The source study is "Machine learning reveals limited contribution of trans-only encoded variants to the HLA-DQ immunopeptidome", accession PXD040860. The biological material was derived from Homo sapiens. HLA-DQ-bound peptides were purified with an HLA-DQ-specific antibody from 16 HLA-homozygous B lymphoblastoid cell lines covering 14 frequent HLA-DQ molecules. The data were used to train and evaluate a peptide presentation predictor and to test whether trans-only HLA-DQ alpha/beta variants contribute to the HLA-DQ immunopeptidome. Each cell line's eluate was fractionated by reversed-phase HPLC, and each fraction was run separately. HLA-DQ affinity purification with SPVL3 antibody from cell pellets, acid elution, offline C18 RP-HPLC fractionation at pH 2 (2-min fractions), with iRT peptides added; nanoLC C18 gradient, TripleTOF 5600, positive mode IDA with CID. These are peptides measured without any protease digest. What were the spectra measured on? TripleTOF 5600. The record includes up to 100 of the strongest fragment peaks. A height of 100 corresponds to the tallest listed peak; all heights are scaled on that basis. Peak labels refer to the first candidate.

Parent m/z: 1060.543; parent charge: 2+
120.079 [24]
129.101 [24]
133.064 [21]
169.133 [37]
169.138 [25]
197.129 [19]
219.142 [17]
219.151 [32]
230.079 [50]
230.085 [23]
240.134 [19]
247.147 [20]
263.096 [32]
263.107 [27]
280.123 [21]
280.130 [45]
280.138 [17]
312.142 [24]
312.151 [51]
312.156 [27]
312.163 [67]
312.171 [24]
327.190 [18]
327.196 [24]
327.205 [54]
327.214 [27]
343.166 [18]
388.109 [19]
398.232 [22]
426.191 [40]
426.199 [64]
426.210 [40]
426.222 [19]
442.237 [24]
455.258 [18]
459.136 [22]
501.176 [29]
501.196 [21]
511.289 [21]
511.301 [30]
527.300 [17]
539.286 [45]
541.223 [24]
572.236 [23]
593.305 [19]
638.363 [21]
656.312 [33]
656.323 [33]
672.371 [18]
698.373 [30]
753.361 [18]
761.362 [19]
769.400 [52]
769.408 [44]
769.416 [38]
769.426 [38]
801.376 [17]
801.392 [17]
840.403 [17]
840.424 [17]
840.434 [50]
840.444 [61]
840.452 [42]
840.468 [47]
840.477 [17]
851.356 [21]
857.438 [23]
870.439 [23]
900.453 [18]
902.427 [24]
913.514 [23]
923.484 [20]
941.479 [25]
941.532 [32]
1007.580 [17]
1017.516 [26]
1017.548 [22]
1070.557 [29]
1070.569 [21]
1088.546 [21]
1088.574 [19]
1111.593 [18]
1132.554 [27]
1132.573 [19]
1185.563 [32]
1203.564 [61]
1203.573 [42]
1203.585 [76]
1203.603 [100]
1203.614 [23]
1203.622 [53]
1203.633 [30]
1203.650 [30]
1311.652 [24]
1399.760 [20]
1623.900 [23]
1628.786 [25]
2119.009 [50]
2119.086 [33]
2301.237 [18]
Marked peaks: 120.079 -> F immonium, 133.064 -> y1, 263.107 -> y2-NH3, 280.130 -> y2, 398.232 -> b4, 527.300 -> b5, 593.305 -> b11-H2O(2+), 656.323 -> b6, 769.408 -> b7, 840.444 -> b8, 900.453 -> y8-NH3, 923.484 -> b9-H2O, 941.479 -> b9, 1070.557 -> b10-H2O, 1088.574 -> b10, 1185.563 -> b11-H2O, 1203.585 -> b11, 1399.760 -> b13, 1628.786 -> b15
Peptide matches: {"APTKEELATFDPVDNIVFN": "firm"}
Molecular formula: C96H146N22O32
Bonds covered: 12 of 18
From protein: Apolipoprotein M (APOM, O95445)
Measured neutral mass: 2119.071 Da
Order not fixed by the main ion series: A1-K4, P12-V13, D14-N15, I16-V17